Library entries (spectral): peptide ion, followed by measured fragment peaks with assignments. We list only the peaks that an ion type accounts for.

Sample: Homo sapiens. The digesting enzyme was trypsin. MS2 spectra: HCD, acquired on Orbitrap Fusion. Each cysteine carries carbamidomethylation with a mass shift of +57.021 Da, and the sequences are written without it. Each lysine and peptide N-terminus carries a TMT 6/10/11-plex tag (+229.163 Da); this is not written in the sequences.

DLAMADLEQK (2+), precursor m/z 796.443
  230.170   999 = whole tag
  345.196   396 = b1+
  376.275   342 = y1+
  846.421   279 = b6+
  529.318   231 = b3+
  458.282   195 = b2+
  746.460   157 = y4+
  660.358   130 = b4+
  504.334   115 = y2+
  430.286   90 = a2+
  861.489   84 = y5+
  1134.612   83 = y8+
  1088.542   79 = b8+
  1216.615   71 = b9+
  633.375   70 = y3+
  731.397   65 = b5+
  1063.562   63 = y7+
  787.438   61 = prec-H2O++
  1247.683   58 = y9+
  941.485   44 = b7-H2O+
How sure: firm

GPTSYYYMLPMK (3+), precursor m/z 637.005
  136.075   999 = imm Y
  604.368   586 = y3+
  898.448   418 = b6+
  735.387   364 = b5+
  376.274   297 = y1+
  507.315   189 = y2+
  1061.514   175 = b7+
  230.170   169 = whole tag
  572.324   148 = b4+
  302.688   123 = y3++
  870.454   100 = a6+
  707.389   78 = a5+
  554.314   58 = b4-H2O+
  1033.521   56 = a7+
  717.447   46 = y4+
  1192.551   46 = b8+
  485.288   29 = b3+
  544.332   21 = a4+
  848.490   13 = y5+
How sure: firm

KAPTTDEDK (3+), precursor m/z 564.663
  230.170   999 = whole tag
  376.275   634 = y1+
  536.823   388 = b6++
  620.342   324 = y3+
  1034.520   273 = y7+
  587.432   256 = b1+
  658.858   252 = b8++
  329.734   239 = b2++
  294.217   230 = b1++
  836.418   221 = y5+
  735.371   210 = y4+
  428.785   181 = b4++
  1105.556   167 = y8+
  491.302   158 = y2+
  558.658   143 = prec-H2O+++
  658.461   122 = b2+
  1072.641   94 = b6+
  559.428   70 = a1+
  479.308   70 = b5++
  378.262   65 = b3++
  602.334   53 = y3-H2O+
  601.337   46 = b7++
  1316.703   45 = b8+
  517.762   44 = y7++
  630.471   38 = a2+
How sure: firm

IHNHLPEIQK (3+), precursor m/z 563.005
  376.275   999 = y1+
  230.170   941 = whole tag
  843.510   798 = y5+
  594.354   742 = b3+
  617.416   409 = y3+
  731.414   391 = b4+
  366.210   389 = b4++
  504.332   320 = y2+
  480.313   310 = b2+
  343.253   177 = b1+
  746.452   168 = y4+
  297.681   153 = b3++
  703.421   143 = a4+
  487.308   117 = y2-NH3+
  315.258   107 = a1+
  340.186   97 = internal LPE
  422.260   93 = y5++
  422.755   84 = b5++
  452.316   61 = a2+
  240.660   53 = b2++
How sure: firm